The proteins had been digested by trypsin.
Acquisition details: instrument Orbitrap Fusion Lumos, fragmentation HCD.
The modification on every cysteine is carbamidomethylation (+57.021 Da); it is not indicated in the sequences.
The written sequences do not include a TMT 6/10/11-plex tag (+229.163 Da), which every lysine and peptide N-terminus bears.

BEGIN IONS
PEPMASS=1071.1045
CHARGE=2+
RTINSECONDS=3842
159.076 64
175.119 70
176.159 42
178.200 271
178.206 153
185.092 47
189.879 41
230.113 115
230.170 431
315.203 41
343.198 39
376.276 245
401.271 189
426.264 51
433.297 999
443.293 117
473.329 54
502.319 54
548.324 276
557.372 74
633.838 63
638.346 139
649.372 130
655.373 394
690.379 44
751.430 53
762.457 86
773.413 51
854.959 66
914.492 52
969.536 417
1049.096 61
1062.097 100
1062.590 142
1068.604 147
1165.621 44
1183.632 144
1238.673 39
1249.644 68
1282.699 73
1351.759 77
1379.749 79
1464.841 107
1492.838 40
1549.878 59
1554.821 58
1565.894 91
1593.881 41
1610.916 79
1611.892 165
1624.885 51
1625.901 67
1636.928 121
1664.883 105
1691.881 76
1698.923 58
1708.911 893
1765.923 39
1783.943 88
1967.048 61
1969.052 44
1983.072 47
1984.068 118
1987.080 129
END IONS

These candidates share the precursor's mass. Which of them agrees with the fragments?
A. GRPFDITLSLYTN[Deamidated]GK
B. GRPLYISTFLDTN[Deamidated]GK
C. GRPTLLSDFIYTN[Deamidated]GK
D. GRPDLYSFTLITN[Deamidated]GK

Choice D, GRPDLYSFTLITN[Deamidated]GK. Series b and y, matched ions: 11 for A, 11 for B, 11 for C and 17 for D.

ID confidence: almost certain, 99%
Fragment matches:
ion	m/z
y1 +K	376.276
y2 +G	433.297
y3 +N[Deamidated]	548.324
y4 +T	649.372
y5 +I	762.457
y13	1698.923
b2 +GR	443.293
b4 +PD	655.373
b8	1165.621
b9(2+) +T	633.838
b10 +L	1379.749
b10(2+)	690.379
b11 +I	1492.838
b12 +T	1593.881
b13 +N[Deamidated]	1708.911
b13(2+)	854.959
b14 +G	1765.923
b2-17	426.264
b4-17	638.346
b5-17	751.430
b6-17	914.492
b9-17	1249.644
b13-17	1691.881
a10	1351.759
a11	1464.841
a12	1565.894
p-18(2+)	1062.097
p-17(2+)	1062.590
cleaved tag	230.170